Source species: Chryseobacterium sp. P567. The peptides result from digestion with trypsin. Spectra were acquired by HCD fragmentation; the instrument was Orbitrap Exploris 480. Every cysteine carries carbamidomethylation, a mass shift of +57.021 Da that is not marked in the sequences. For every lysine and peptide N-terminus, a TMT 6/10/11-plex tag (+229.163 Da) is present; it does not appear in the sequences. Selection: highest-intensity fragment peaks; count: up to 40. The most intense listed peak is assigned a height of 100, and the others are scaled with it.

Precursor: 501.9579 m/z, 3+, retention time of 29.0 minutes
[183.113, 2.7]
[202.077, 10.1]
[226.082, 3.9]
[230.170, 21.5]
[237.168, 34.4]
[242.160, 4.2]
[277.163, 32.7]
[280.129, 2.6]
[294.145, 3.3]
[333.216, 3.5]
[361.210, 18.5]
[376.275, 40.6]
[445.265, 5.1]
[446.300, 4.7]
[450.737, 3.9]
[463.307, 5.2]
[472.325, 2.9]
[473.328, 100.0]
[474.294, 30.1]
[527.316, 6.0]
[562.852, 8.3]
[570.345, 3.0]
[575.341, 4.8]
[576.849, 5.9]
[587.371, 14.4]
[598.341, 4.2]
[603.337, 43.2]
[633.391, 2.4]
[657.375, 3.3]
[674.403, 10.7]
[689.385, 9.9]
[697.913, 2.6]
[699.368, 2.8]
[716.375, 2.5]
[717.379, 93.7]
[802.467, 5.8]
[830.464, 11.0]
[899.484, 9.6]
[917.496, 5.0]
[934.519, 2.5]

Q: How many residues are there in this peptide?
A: The peptide is 9 residues long.

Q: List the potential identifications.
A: MIENLSNPK 0.99

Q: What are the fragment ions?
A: 376.275 [y1], 473.328 [y2], 237.168 [y2^2], 587.371 [y3], 674.403 [y4], 361.210 [b1], 474.294 [b2], 603.337 [b3], 717.379 [b4], 830.464 [b5], 917.496 [b6], 570.345 [y3-17], 657.375 [y4-17], 699.368 [b4-18], 899.484 [b6-18], 333.216 [a1], 446.300 [a2], 575.341 [a3], 689.385 [a4], 802.467 [a5], 230.170 [cleaved tag]

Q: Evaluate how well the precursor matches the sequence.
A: The m/z calculates to 501.9584, so the error is -0.9 ppm.

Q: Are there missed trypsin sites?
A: None.